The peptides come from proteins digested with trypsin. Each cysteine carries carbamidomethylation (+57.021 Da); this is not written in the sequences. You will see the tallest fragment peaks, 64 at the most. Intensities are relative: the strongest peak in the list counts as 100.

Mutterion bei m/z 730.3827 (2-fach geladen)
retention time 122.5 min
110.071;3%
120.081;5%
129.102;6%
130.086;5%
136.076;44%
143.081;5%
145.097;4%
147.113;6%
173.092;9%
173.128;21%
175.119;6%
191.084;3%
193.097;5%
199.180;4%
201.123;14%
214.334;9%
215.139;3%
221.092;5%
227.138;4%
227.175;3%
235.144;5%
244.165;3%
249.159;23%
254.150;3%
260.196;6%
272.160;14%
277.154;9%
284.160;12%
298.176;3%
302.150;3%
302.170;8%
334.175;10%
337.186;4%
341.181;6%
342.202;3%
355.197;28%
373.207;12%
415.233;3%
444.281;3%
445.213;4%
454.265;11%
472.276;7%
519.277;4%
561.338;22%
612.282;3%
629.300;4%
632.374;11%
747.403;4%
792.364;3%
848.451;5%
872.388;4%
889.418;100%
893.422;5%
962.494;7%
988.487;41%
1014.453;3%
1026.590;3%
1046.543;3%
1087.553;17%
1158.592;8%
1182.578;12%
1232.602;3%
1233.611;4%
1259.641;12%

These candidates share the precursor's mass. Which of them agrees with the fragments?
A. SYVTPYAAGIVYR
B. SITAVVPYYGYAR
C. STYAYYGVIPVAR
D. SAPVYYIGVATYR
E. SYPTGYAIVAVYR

Final answer: B, SITAVVPYYGYAR. b and y ions matched in the spectrum: 1 for A, 13 for B, 1 for C, 2 for D and 1 for E.

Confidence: 0.99
Assignments: {"889.418": "y7", "136.076": "immonium Y", "988.487": "y8", "355.197": "b4-H2O", "173.128": "a2", "1087.553": "y9", "272.160": "TAV internal", "201.123": "b2", "284.160": "b3-H2O", "1259.641": "y11", "373.207": "b4", "454.265": "b5-H2O", "173.092": "TA internal", "302.170": "b3", "1158.592": "y10", "472.276": "b5", "175.119": "y1", "221.092": "YG internal", "193.097": "YG-CO internal", "872.388": "y7-NH3", "445.213": "y7²⁺", "629.300": "y5", "145.097": "TA-CO internal", "215.139": "IT internal", "444.281": "a5", "612.282": "y5-NH3", "792.364": "y6", "254.150": "TAV-H2O internal"}